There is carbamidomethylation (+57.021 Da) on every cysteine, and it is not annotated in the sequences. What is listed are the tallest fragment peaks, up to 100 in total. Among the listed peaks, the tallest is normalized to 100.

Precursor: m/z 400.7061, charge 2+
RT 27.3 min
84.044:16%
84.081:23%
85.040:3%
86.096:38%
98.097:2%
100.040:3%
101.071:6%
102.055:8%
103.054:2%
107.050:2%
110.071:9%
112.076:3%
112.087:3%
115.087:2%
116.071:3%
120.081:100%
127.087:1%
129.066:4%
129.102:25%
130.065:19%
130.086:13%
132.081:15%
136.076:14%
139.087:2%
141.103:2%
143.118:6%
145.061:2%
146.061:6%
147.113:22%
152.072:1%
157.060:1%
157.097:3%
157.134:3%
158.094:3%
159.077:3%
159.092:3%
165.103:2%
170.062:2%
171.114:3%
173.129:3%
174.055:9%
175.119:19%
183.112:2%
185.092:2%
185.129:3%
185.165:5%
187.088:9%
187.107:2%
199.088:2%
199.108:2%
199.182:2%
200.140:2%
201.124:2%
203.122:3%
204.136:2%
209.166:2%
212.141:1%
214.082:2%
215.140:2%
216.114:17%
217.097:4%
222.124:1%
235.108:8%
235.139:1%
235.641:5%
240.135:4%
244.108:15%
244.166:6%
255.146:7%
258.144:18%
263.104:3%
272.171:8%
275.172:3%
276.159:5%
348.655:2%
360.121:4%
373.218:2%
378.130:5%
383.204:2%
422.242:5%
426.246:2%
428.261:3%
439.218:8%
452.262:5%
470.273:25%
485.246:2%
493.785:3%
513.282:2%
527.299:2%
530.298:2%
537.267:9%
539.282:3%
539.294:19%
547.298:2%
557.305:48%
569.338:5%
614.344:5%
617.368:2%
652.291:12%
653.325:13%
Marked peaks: immonium R-NH3 = 112.09, y1-NH3 = 158.09, immonium W = 159.09, y1 = 175.12, a2 = 216.11, y4^2+ = 235.64, b2 = 244.11, y2-NH3 = 255.15, y2 = 272.17, y3 = 373.22, y4-H2O = 452.26, y4 = 470.27, y5-H2O = 539.29, y5 = 557.31
Call: GWSPTPR [probable]
Molecular formula: C36H53N11O10
Theoretical neutral mass: 799.3977 Da
Error: -0.0 ppm
Cleavages seen: 5 of 6

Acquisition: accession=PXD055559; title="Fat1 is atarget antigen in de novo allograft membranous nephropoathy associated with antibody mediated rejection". Species: Homo sapiens. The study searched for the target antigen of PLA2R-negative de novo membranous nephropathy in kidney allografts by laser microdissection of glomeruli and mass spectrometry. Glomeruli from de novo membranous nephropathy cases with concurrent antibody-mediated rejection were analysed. Sample conditions: material: kidney allograft glomeruli (laser-microdissected, FFPE). The proteins underwent trypsin digestion. Analysis was carried out on Q Exactive.